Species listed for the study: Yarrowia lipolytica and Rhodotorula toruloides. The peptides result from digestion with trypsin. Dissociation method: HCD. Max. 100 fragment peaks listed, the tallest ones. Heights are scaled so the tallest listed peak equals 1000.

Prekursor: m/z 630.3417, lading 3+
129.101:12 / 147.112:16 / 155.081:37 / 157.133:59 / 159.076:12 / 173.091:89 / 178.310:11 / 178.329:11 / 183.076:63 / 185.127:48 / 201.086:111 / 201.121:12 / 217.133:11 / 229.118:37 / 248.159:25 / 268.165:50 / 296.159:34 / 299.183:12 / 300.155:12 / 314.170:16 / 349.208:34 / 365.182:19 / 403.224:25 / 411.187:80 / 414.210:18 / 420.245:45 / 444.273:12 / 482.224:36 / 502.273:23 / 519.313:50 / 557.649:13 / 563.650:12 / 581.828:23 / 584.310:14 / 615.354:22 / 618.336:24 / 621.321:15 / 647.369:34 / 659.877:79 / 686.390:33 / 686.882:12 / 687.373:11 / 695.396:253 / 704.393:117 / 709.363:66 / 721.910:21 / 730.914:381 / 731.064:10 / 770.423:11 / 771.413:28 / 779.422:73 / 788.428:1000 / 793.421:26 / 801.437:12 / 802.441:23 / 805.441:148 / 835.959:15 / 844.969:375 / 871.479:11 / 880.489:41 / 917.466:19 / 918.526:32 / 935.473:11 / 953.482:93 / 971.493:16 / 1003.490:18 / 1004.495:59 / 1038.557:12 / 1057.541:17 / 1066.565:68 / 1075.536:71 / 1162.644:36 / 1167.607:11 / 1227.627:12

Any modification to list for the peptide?
No, nothing to report.

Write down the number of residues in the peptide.
It has 18 residues.

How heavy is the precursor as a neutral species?
1888.003 Da, which is the difference m/z − 1.00728 multiplied by 3.

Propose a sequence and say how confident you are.
EAIDAARPFLTGQVATTK
Confidence: 99%
Other contenders: none in contention

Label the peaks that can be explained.
129.101 (y(1)-18), 147.112 (y(1)), 159.076 (int(TG)), 173.091 (a(2)), 183.076 (b(2)-18), 201.086 (b(2)), 201.121 (int(ID-28)), 229.118 (int(ID)), 248.159 (y(2)), 296.159 (b(3)-18), 299.183 (int(AAR)), 300.155 (int(AID)), 314.170 (b(3)), 349.208 (y(3)), 403.224 (y(8)^2), 411.187 (b(4)-18), 414.210 (int(DAAR)), 420.245 (y(4)), 482.224 (b(5)-18), 519.313 (y(5)), 563.650 (y(16)^3), 581.828 (y(11)^2), 584.310 (b(11)-18^2), 647.369 (y(6)), 659.877 (y(12)^2), 686.882 (y(13)-17^2), 695.396 (y(13)^2), 704.393 (y(7)), 709.363 (b(7)-18), 721.910 (y(14)-18^2), 730.914 (y(14)^2), 779.422 (y(15)-18^2), 788.428 (y(15)^2), 805.441 (y(8)), 835.959 (y(16)-18^2), 844.969 (y(16)^2), 871.479 (y(17)-18^2), 880.489 (y(17)^2), 918.526 (y(9)), 953.482 (b(9)-18), 971.493 (b(9)), 1066.565 (b(10)-18), 1162.644 (y(11)), 1167.607 (b(11)-18)
Probable co-eluting peptide: ALASDWLQQAR [z=2] - 185.127 (b(2)), 502.273 (y(4)), 615.354 (y(5)), 801.437 (y(6)), 1003.490 (y(8))